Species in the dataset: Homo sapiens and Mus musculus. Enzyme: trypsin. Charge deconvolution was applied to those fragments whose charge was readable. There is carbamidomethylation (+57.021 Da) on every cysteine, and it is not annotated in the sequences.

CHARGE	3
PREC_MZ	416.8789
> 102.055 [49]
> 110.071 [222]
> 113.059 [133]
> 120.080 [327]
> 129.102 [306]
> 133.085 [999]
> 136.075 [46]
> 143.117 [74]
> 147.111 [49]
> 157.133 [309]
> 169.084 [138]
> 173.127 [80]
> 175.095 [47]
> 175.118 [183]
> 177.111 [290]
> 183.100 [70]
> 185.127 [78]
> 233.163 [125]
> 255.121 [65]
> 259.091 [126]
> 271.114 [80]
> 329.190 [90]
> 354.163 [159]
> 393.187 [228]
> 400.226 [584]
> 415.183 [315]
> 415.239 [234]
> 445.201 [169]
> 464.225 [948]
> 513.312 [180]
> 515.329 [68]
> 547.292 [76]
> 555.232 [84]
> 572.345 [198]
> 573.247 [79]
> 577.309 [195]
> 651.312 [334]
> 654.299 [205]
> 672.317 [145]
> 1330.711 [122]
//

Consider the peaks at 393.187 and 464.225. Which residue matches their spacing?
Here the gap is 71.038, a match for alanine (A) with its residue mass of 71.037.

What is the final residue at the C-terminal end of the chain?
Arginine, written R.

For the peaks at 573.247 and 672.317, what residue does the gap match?
The gap comes to 99.070. The residue that fits is valine (V), residue mass 99.068.

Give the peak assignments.
ion	m/z
y1 +R	175.118
y3 +AM(ox)	393.187
y4 +A	464.225
y5 +L	577.309
b2 +EE	259.091
b5 +LSN	573.247
b6 +V	672.317
y3-CH4SO	329.190
y4-CH4SO	400.226
y5-CH4SO	513.312
b3-H2O	354.163
b5-H2O	555.232
b6-H2O	654.299
a1	102.055

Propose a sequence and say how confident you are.
1. EELSNVLAAM(ox)R 0.99

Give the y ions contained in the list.
y1, y3, y4 and y5.